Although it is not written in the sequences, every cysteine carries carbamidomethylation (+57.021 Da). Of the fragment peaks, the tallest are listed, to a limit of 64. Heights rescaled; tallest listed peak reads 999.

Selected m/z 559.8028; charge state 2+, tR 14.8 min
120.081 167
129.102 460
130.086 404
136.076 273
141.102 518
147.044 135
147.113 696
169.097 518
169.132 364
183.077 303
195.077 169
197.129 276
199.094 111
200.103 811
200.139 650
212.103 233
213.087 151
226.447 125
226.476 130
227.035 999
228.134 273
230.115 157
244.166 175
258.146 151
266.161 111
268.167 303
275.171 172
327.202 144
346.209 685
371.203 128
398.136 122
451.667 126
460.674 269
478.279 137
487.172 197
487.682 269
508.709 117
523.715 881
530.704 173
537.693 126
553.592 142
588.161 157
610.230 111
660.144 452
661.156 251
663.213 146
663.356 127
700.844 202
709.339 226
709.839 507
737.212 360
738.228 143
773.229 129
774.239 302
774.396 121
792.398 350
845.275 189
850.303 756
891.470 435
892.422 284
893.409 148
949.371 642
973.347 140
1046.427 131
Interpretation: NLVENAPHPK
Confidence: 99%
Alternative assignments: none
PTMs: none
Monoisotopic mass: 1117.5880 Da
Mass error: +2.7 ppm
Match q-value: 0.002
Residues the ladder does not order: N1-L2, N5-A6, P7-H8
Peaks accounted for:
ion	m/z
y1	147.113
a2	200.139
y1-18	129.102
y8	891.470
y1-17	130.086
y7	792.398
b2	228.134
y2	244.166
b3	327.202
y4	478.279
y6	663.356
y7-18	774.396

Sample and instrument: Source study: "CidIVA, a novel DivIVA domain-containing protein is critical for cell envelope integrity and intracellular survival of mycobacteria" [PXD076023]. Conditions of this sample: organism: Mycobacterium smegmatis; material: cell lysate immunoprecipitate; treatment: anti-FLAG pull-down; time: 12 h growth. Digestion was done with trypsin. Setup: orbitrap, HCD.